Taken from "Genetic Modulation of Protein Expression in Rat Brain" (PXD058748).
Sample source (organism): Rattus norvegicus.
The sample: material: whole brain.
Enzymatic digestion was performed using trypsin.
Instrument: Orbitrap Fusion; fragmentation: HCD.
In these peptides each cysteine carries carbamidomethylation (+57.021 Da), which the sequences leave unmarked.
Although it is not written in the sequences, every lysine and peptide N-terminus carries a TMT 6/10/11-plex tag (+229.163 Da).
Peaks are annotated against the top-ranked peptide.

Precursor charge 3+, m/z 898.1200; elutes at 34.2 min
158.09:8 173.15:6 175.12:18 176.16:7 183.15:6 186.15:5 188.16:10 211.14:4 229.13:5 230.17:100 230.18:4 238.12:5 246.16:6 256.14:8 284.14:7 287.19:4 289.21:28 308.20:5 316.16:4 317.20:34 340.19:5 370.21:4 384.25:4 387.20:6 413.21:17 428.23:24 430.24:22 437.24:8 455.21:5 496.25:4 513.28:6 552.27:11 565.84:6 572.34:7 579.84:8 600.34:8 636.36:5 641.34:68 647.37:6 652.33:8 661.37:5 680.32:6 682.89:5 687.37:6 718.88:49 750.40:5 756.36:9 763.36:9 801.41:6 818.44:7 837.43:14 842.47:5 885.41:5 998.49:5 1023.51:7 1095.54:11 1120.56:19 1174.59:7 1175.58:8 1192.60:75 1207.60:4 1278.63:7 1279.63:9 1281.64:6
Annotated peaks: 158.09 y1-NH3, 175.12 y1, 229.13 y2-NH3, 230.17 whole tag, 246.16 y2, 289.21 a1, 308.20 int PPL, 316.16 y3-NH3, 317.20 b1, 340.19 int PLE, 413.21 y4-NH3, 430.24 y4, 437.24 int PPLE, 455.21 int PLED, 513.28 y5-CH4SO, 552.27 int PPLED, 572.34 a3, 579.84 b6++, 600.34 b3, 636.36 int KYD, 641.34 y7-CH4SO, 661.37 b7++, 687.37 b4, 718.88 b8++, 750.40 int NKYD, 756.36 y8-CH4SO, 801.41 b5, 842.47 int PWSNK, 885.41 y9-CH4SO, 998.49 y10-CH4SO, 1095.54 y11-CH4SO, 1192.60 y12-CH4SO
Candidate sequences:
1) SPWSNKYDPPLEDGAM(ox)PSAR	confident, 99%
Mods: oxidation on M16 | Calculated mass: 2691.3368 Da | Error: +0.5 ppm | Intensity explained: 70% | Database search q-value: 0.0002 | Source protein: F-actin-capping protein subunit beta (Capzb, Q5XI32) | Location: 73-92 | Species: Rattus norvegicus | Observed mass: 2691.338 Da | Order taken from the database: P2-W3, P9-M16, P17-S18